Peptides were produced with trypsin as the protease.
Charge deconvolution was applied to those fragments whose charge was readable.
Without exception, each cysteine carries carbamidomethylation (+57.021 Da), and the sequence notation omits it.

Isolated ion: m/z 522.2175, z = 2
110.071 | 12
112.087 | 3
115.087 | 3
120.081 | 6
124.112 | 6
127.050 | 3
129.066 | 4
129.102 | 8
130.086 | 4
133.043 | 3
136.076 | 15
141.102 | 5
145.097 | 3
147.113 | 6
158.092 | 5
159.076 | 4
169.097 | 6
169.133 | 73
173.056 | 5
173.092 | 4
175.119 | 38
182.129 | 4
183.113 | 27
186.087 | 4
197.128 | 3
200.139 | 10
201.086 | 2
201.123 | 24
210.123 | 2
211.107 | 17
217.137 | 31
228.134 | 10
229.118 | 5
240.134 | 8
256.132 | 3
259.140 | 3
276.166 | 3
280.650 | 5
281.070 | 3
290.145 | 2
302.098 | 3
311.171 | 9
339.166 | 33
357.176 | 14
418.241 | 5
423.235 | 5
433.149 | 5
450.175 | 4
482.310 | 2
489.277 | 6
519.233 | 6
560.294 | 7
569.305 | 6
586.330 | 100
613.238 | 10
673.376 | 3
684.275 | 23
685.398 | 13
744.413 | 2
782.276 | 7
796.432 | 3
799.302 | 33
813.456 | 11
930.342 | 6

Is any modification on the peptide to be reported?
Yes. Modification list: deamidation on N3.

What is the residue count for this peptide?
The peptide has 8 residues.

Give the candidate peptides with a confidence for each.
1) LMN[Deamidated]AYCDR: 99%

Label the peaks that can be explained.
| m/z | ion |
|---|---|
| 112.087 | imm R-NH3 |
| 133.043 | imm C(cam) |
| 136.076 | imm Y |
| 158.092 | y1-NH3 |
| 175.119 | y1 |
| 217.137 | a2 |
| 290.145 | y2 |
| 433.149 | y3-NH3 |
| 450.175 | y3 |
| 613.238 | y4 |
| 684.275 | y5 |
| 782.276 | y6-NH3 |
| 799.302 | y6 |
| 930.342 | y7 |